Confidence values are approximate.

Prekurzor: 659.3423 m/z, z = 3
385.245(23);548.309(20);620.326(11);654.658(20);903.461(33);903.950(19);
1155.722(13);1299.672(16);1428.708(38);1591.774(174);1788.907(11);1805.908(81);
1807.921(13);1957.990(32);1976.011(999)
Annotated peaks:
1299.672 → y12
1428.708 → y13
1591.774 → y14
1805.908 → y15
903.461 → y15^2
385.245 → b3
548.309 → b4
1976.011 → parent
620.326 → LK[hydroxyisobutyryl]YE internal
Top candidate: GLK[hydroxyisobutyryl]YELISETGGSHDKR - 40%
Measured neutral mass: 1975.005 Da

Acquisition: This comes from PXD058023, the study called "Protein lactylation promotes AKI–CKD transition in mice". Source organism: Mus musculus. The sample: material: kidney. The peptides result from digestion with trypsin. Instrument of acquisition: timsTOF Pro. Charge deconvolution was applied to those fragments whose charge was readable.